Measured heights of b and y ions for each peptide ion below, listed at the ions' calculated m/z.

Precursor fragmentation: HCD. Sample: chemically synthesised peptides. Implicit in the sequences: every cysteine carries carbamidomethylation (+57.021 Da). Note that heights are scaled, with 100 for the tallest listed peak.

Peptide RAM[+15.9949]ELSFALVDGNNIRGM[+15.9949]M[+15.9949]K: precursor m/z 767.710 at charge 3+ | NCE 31
922.445 <100> [b8],
1035.529 <64> [b9],
526.752 <46> [y9++],
461.726 <45> [b8++],
851.408 <38> [b7],
1167.525 <29> [y10],
704.340 <25> [b6],
1249.625 <21> [b11],
1052.498 <17> [y9],
518.268 <16> [b9++],
633.800 <12> [y11++],
1266.593 <12> [y11],
584.266 <11> [y10++],
767.390 <11> [y6],
617.308 <9> [b5],
902.462 <9> [b16++],
294.148 <8> [y2],
1134.598 <8> [b10],
147.113 <7> [y1],
426.208 <7> [b7++],
498.205 <7> [y4],
654.306 <7> [y5],
690.342 <7> [y12++],
1004.491 <6> [b18++],
881.433 <5> [y7],
995.476 <5> [y8],
352.673 <4> [b6++],
504.223 <4> [b4],
567.802 <4> [b10++],
1078.008 <4> [b19++],
441.220 <3> [y7++],
309.157 <2> [b5++],
824.412 <2> [b15++],
1379.677 <2> [y12]

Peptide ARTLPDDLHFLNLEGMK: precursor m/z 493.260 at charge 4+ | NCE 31
510.267 <100> [b9++],
442.277 <88> [b4],
697.365 <77> [b12++],
329.193 <69> [b3],
335.175 <64> [y3],
583.801 <49> [b10++],
464.217 <47> [y4],
147.113 <43> [y1],
640.343 <34> [b11++],
882.468 <34> [b8],
716.350 <29> [y12++],
951.497 <28> [y8],
691.344 <27> [y6],
769.384 <25> [b7],
764.877 <23> [y13++],
544.781 <21> [y9++],
658.837 <20> [y11++],
577.301 <17> [y5],
804.428 <16> [y7],
1019.527 <10> [b9],
753.907 <9> [b13++],
228.146 <6> [b2],
278.153 <6> [y2],
654.357 <6> [b6],
1088.556 <6> [y9]

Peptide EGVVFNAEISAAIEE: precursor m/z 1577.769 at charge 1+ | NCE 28
846.399 <100> [b8],
959.483 <84> [b9],
1188.589 <80> [b12],
717.357 <58> [b7],
1046.515 <34> [b10],
1117.552 <30> [b11],
286.140 <18> [b3],
385.208 <18> [b4],
532.277 <18> [b5],
646.320 <18> [b6],
1301.674 <18> [b13],
732.377 <11> [y7],
619.293 <10> [y6],
277.103 <6> [y2],
1430.716 <6> [b14],
461.224 <5> [y4],
861.420 <5> [y8],
390.187 <4> [y3]

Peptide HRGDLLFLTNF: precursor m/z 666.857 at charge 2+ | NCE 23
952.536 <100> [b8],
584.317 <92> [b10++],
527.296 <67> [b9++],
839.452 <67> [b7],
1053.584 <67> [b9],
280.129 <58> [y2],
692.384 <58> [b6],
381.177 <50> [y3],
476.772 <50> [b8++],
166.086 <33> [y1],
420.230 <25> [b7++],
494.261 <25> [y4],
641.329 <17> [y5],
579.300 <8> [b5]

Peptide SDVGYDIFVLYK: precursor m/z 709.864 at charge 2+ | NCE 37
203.066 <100> [b2],
310.176 <73> [y2],
423.260 <72> [y3],
147.113 <40> [y1],
1117.593 <38> [y9],
522.329 <37> [y4],
669.397 <36> [y5],
897.508 <31> [y7],
782.481 <23> [y6],
302.135 <18> [b3],
359.156 <16> [b4],
1060.571 <11> [y8],
1216.661 <4> [y10],
522.219 <3> [b5],
637.246 <3> [b6]

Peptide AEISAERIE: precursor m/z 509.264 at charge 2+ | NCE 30
704.357 <100> [y6],
201.087 <62> [b2],
817.441 <56> [y7],
617.325 <28> [y5],
148.060 <27> [y1],
546.288 <14> [y4],
409.224 <9> [y7++],
757.384 <7> [b7],
870.468 <7> [b8],
314.171 <6> [b3],
417.246 <6> [y3],
261.145 <3> [y2],
401.203 <3> [b4],
352.682 <2> [y6++],
946.484 <2> [y8],
379.196 <1> [b7++]

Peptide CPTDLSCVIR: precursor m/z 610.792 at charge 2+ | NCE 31
963.493 <100> [y8],
634.334 <94> [y5],
862.445 <79> [y7],
747.418 <56> [y6],
530.776 <45> [y9++],
175.119 <30> [y1],
547.302 <27> [y4],
258.091 <21> [b2],
1060.546 <20> [y9],
359.138 <18> [b3],
474.165 <18> [b4],
288.203 <13> [y2],
587.249 <5> [b5]

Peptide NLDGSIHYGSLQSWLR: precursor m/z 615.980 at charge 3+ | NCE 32
809.902 <100> [y14++],
946.510 <78> [y8],
1109.574 <76> [y9],
623.820 <67> [y10++],
561.314 <36> [y4],
752.389 <34> [y13++],
228.134 <27> [b2],
689.373 <27> [y5],
1246.633 <24> [y10],
866.444 <18> [y15++],
175.119 <16> [y1],
889.489 <12> [y7],
474.282 <8> [y3],
680.362 <8> [y11++],
802.457 <8> [y6],
288.203 <7> [y2],
343.161 <5> [b3],
723.878 <5> [y12++],
555.291 <2> [y9++]

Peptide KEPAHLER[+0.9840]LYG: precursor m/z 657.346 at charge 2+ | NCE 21
619.830 <100> [b10++],
538.298 <58> [b9++],
239.103 <18> [y2],
1056.547 <12> [y9],
1075.589 <12> [b9],
352.187 <7> [y3],
481.756 <6> [b8++],
563.294 <6> [b5],
258.145 <5> [b2],
676.378 <5> [b6],
426.235 <4> [b4],
805.420 <4> [b7],
962.505 <4> [b8],
509.272 <3> [y4],
638.314 <3> [y5],
751.398 <2> [y6],
888.457 <2> [y7],
1185.590 <2> [y10]

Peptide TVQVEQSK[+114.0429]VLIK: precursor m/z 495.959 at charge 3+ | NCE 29
201.123 <100> [b2],
147.113 <80> [y1],
801.519 <69> [y6],
1058.620 <66> [y8],
260.197 <47> [y2],
373.281 <45> [y3],
472.349 <38> [y4],
929.578 <38> [y7],
329.182 <32> [b3],
714.487 <22> [y5],
579.348 <21> [y9++],
643.377 <16> [y10++],
1157.689 <13> [y9],
428.250 <12> [b4],
529.814 <9> [y8++],
557.293 <9> [b5],
465.293 <8> [y7++],
401.263 <7> [y6++]